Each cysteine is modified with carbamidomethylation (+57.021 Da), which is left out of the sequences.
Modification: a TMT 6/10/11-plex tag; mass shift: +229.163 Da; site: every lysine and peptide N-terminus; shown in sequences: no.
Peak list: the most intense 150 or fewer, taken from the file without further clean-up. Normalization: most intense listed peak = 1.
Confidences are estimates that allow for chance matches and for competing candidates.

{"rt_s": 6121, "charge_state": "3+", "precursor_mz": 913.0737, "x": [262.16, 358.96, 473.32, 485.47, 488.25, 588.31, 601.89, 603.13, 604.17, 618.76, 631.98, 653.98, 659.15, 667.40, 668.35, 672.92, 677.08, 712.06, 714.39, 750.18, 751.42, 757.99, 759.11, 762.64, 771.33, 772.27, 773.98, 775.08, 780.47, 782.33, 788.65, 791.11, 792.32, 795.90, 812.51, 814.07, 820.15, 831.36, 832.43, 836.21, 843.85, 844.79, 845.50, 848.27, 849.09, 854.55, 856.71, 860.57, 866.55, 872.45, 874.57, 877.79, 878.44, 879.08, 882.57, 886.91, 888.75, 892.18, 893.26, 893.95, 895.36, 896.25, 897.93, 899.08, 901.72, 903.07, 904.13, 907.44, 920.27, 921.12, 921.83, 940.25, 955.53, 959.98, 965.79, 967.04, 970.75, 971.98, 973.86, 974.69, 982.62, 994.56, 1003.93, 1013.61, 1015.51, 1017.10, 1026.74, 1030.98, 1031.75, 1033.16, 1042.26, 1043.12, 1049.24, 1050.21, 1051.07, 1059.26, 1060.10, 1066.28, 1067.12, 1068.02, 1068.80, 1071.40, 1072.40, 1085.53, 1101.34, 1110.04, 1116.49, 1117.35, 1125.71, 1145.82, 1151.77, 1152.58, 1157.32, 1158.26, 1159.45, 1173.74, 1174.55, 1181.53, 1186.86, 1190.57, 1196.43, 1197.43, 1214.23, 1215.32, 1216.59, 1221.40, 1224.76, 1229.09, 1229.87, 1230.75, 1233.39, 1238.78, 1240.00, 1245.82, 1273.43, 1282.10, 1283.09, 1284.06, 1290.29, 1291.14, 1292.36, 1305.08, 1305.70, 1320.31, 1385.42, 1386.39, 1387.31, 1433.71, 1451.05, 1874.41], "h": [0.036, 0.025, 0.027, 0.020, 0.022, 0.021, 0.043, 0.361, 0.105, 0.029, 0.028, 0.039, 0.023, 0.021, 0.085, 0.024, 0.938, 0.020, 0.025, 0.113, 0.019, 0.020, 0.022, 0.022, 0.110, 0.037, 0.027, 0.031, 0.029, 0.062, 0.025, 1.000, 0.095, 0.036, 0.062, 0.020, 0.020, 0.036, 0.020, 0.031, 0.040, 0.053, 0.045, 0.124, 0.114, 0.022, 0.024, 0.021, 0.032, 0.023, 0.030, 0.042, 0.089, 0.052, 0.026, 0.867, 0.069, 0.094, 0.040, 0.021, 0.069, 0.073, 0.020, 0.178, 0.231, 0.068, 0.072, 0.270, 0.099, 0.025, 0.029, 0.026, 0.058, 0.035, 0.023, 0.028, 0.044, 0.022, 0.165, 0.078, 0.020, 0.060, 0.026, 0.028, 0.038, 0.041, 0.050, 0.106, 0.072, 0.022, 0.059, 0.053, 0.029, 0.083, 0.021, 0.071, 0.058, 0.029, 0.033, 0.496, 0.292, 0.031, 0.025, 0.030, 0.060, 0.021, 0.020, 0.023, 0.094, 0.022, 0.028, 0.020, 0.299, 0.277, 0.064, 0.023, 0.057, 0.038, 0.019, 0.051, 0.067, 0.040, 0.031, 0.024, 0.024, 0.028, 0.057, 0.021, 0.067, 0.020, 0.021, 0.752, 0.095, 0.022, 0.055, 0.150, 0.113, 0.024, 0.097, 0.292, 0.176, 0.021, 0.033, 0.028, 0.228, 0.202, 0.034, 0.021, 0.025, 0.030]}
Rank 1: EEDFYEDLDRFEENGTQESR [0.99]
Elemental formula: C113[13C]4H170N29[15N]O46
Monoisotopic mass: 2736.1990 Da
Matched intensity: 47%
Cleavages seen: 13 of 19
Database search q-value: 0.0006
Protein: Guanylate cyclase soluble subunit beta-1 (Gucy1b1, O54865)
Assigned peaks: 791.11: y7 or y13^2, 677.08: y6, 1238.78: b18^2, 1068.02: y17^2, 603.13: b3, 1157.32: b7, 1158.26: b7 iso1, 1385.42: b9, 1386.39: b9 iso1, 973.86: b13^2, 1282.10: b19^2, 848.27: y14^2, 750.18: b4, 771.33: b10^2, 1030.98: b14^2, 604.17: b3 iso1, 920.27: y8, 1125.71: y18^2, 1050.21: b15-18^2, 1196.43: y10, 1042.26: b6, 844.79: b11^2, 1197.43: y10 iso1, 1049.24: y9, 921.12: y8 iso1, 659.15: y6-18, 488.25: b2

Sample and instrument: In terms of species, the sample is from Mus musculus. Proteins were cut into peptides with trypsin. Fragmentation = CID. Fragments were measured at unit resolution, so match them within 0.5 m/z.